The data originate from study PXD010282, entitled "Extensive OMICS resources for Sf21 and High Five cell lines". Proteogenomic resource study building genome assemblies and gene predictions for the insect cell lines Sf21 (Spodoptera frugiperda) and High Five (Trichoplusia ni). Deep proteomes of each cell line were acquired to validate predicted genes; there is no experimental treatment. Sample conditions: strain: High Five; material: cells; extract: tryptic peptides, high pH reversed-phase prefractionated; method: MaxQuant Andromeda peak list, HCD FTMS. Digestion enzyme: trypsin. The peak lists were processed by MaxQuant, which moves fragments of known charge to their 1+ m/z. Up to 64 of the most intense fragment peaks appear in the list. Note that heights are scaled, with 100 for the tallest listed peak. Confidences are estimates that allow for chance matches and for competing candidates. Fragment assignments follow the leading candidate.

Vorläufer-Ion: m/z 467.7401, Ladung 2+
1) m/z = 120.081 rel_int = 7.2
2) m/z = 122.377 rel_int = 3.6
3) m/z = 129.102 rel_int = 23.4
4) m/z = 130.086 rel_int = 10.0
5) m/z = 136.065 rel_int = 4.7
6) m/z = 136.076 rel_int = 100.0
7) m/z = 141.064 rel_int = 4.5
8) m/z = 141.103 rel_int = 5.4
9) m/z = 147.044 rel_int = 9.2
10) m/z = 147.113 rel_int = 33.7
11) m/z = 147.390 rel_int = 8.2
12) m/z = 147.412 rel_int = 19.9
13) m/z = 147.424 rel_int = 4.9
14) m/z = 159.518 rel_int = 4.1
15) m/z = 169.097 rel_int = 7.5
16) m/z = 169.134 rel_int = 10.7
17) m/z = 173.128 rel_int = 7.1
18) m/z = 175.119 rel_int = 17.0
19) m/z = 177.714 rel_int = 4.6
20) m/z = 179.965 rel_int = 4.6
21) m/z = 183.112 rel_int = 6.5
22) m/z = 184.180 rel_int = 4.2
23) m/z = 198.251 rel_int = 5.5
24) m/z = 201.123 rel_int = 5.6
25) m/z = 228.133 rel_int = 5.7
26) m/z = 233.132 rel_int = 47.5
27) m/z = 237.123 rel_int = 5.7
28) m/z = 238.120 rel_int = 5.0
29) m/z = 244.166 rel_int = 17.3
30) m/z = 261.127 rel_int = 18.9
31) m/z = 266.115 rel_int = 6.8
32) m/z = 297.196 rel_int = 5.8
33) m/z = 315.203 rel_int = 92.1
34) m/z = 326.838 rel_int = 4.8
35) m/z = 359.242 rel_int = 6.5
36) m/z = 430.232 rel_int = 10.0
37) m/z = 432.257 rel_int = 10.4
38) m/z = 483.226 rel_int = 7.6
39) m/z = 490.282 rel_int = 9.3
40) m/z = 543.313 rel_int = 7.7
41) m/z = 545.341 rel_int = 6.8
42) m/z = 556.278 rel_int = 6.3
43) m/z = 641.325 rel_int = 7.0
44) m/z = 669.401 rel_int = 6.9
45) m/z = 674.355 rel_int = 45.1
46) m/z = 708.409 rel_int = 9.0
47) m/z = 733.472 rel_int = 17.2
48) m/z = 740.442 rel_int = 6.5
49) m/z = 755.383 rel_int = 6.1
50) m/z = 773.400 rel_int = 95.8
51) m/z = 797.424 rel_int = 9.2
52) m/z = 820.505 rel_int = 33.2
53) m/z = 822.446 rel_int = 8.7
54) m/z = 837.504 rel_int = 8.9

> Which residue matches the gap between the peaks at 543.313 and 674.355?
The two peaks differ by 131.042; this matches methionine (M), residue mass 131.040.

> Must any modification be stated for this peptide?
Yes. To be listed: oxidation on M1.

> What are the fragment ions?
y1 (147.113), y3 (315.203), y4 (430.232), y5 (543.313), y6 (674.355), b2 (261.127), y1-H2O (129.102), y1-NH3 (130.086), y2-NH3 (201.123), b5-CH4SO (556.278), a2 (233.132)

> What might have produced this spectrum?
- M(ox)LMLDPAK | 0.99

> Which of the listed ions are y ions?
y1, y3, y4, y5 and y6.